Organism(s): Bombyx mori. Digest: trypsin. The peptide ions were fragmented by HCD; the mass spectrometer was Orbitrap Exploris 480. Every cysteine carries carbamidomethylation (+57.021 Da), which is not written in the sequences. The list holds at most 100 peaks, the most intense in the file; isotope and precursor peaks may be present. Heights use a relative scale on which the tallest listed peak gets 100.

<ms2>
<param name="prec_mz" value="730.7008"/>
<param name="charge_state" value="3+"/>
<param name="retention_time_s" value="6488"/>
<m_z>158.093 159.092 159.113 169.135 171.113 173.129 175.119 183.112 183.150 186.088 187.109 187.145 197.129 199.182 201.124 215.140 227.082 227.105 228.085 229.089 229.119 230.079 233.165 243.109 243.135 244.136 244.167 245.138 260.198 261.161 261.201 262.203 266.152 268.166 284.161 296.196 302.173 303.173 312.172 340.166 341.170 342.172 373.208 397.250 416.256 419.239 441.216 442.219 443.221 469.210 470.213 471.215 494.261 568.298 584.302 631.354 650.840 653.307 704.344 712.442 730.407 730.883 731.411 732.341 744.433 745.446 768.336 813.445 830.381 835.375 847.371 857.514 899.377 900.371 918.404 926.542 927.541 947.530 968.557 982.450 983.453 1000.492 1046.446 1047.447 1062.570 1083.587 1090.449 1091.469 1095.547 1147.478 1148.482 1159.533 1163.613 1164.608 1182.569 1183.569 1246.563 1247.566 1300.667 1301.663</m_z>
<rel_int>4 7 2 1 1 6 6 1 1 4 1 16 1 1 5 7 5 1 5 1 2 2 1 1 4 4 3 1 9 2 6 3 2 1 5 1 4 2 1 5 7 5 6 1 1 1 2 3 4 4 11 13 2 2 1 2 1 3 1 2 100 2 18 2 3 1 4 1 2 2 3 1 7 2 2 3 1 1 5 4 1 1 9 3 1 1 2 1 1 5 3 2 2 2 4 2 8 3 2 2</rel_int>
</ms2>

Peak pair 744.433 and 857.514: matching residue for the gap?
Taking the difference yields 113.081, in agreement with leucine or isoleucine (L/I), residue mass 113.084.

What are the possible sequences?
YPGLTVLLSVGGDADTEEPEK
Confidence: high

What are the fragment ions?
187.109  y3(2+)
243.109  b2-H2O
373.208  y3
631.354  b6
732.341  y6
744.433  b7
847.371  y7
857.514  b8
918.404  y8
926.542  b9-H2O
927.541  b9-H2O 13C
1090.449  y10
1095.547  parent(2+)
1147.478  y11
1148.482  y11 13C
1246.563  y12
1247.566  y12 13C

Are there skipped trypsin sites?
There are none.